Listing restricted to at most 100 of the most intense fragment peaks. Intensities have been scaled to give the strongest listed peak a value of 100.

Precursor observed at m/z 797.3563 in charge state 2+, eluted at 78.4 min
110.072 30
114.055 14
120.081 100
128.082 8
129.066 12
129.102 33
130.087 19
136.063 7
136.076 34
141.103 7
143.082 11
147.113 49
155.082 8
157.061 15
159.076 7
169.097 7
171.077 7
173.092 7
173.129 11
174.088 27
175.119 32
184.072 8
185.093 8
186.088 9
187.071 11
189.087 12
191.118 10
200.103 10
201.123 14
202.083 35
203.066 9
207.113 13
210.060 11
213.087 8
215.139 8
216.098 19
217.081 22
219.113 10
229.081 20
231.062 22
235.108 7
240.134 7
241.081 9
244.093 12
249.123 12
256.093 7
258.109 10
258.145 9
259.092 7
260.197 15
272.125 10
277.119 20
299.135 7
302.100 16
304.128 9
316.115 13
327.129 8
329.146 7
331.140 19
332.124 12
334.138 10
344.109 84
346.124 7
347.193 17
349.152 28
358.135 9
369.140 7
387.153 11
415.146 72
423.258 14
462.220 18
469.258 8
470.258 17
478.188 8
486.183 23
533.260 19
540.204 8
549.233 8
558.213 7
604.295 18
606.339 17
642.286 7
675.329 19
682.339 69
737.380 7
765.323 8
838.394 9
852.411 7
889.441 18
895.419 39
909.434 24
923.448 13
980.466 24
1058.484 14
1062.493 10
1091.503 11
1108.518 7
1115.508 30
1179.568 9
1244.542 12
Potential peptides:
#1 [+42.0106]-ADDAAQAGDNAEYIK - 0.99
Theoretical neutral mass: 1592.6954 Da; Precursor mass error: +1.6 ppm; Explained intensity: 32%; Bonds covered: 12 of 14; Neutral mass: 1592.698 Da
Peak assignments: 114.055 b(1) | 129.102 y(1)-H2O | 130.087 y(1)-NH3 | 136.076 immonium Y | 147.113 y(1) | 229.081 b(2) | 244.093 AGD internal | 258.109 DAA internal | 260.197 y(2) | 302.100 DDA internal | 316.115 a(3) | 344.109 b(3) | 358.135 AGDN internal | 387.153 a(4) | 415.146 b(4) | 423.258 y(3) | 486.183 b(5) | 737.380 y(6) | 852.411 y(7) | 909.434 y(8) | 980.466 y(9) | 1091.503 y(10)-NH3 | 1108.518 y(10) | 1179.568 y(11)

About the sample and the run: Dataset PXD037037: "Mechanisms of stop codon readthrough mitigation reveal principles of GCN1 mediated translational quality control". The study covers Caenorhabditis elegans and Homo sapiens. The protein sample was treated with trypsin for digestion. Instrument: Q Exactive HF, HCD.